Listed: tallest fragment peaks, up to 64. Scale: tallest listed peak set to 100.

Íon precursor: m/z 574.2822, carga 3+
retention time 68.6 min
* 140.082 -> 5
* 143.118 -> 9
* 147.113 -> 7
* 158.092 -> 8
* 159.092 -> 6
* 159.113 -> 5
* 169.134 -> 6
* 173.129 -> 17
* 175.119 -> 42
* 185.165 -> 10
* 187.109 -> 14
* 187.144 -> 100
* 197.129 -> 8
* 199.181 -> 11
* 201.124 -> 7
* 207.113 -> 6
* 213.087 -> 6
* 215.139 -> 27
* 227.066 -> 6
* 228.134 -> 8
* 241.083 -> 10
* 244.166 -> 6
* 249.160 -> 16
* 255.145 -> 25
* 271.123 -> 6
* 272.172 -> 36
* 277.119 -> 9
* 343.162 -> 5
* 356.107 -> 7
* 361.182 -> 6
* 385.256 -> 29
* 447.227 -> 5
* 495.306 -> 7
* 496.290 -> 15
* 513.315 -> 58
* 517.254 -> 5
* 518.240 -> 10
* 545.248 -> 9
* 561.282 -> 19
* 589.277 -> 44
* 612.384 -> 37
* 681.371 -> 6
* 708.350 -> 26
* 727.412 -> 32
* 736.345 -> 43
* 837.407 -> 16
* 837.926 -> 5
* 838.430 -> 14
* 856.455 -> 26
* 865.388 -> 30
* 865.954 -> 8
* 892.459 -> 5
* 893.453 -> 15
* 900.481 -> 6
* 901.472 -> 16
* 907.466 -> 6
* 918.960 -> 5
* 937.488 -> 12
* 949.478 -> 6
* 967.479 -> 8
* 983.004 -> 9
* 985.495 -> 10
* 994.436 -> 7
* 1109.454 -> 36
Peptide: MRETAFEEDVQLPR
Probability correct: 0.99
Modified residues: none | Monoisotopic mass: 1719.8250 Da | Precursor mass error: -0.1 ppm | Share of listed intensity explained: 57% | Backbone bonds with an ion: 10 of 13 | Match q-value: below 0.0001 | Source protein: G protein-coupled receptor class C group 5 member B (GPRC5B, A0A9L0REV9) | Organism: Equus caballus | Precursor neutral mass: 1719.825 Da
Interpreted peaks: y1 at 175.119, y2 at 272.172, y3 at 385.256, y4 at 513.315, y5 at 612.384, y6 at 727.412, y7 at 856.455, y8 at 985.495, b4 at 518.240, b5 at 589.277, b6 at 736.345, b7 at 865.388, b8 at 994.436, b9 at 1109.454, y1-NH3 at 158.092, y2-NH3 at 255.145, y4-H2O at 495.306, y4-NH3 at 496.290, y8-H2O at 967.479, y12-H2O 2+ at 708.350, b2-NH3 at 271.123, a5 at 561.282, int VQ at 228.134, int FE at 277.119, int DVQ at 343.162

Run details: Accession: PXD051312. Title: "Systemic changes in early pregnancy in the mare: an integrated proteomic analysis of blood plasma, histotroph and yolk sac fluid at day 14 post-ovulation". Organism of origin: Equus caballus. The proteins underwent trypsin digestion. Peptide fragmentation: HCD.